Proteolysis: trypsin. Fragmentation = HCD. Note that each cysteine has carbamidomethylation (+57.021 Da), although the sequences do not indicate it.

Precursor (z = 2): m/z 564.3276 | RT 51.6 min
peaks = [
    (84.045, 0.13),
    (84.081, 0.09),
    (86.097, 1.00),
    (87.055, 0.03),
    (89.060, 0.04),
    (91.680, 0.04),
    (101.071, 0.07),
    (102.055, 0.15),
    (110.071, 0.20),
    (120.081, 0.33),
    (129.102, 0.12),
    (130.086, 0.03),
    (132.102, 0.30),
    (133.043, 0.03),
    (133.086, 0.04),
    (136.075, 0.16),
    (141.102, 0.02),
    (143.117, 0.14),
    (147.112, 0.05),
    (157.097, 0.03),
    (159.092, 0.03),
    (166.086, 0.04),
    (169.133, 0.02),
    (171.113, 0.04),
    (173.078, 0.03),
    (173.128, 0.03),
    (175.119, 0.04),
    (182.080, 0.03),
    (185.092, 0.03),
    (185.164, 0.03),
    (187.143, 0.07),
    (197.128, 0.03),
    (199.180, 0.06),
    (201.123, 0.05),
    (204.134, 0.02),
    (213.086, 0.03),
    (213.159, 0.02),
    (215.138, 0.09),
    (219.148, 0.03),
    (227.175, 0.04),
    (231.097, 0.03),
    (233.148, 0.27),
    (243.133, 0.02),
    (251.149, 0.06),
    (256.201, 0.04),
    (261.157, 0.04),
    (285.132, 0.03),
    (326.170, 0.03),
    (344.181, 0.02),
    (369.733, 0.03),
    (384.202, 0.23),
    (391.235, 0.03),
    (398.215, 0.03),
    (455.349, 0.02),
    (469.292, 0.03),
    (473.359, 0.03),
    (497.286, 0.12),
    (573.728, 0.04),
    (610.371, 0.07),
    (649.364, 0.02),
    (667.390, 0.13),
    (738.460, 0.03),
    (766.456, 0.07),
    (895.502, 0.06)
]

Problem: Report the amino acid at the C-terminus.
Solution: Leucine or isoleucine, i.e. L/I.

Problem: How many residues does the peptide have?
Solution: A total of 10 residues.

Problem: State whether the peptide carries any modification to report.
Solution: No modifications to list.

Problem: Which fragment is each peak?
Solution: {"132.102": "y1 +L", "233.148": "y2 +T", "384.202": "b3 +VFH", "497.286": "b4 +L", "610.371": "b5 +L", "667.390": "b6 +G", "766.456": "b7 +V", "895.502": "b8 +E", "215.138": "y2-H2O", "344.181": "y3-H2O", "219.148": "a2", "469.292": "a4", "738.460": "a7", "129.102": "int. GV-CO", "143.117": "int. LG-CO", "157.097": "int. GV", "171.113": "int. LG", "199.180": "int. LL-CO", "213.086": "int. ET-H2O", "227.175": "int. LL", "231.097": "int. ET", "251.149": "int. HL", "285.132": "int. FH", "398.215": "int. FHL", "84.045": "imm(E-H2O)", "86.097": "imm(L/I)", "102.055": "imm(E)", "110.071": "imm(H)", "120.081": "imm(F)"}

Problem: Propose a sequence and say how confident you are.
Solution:
- VFHLLGVETL (0.99)

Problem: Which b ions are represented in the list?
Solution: b3, b4, b5, b6, b7 and b8.

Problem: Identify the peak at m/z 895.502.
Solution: m/z 895.502: b8, the first 8 residues (VFHLLGVE), charge 1+.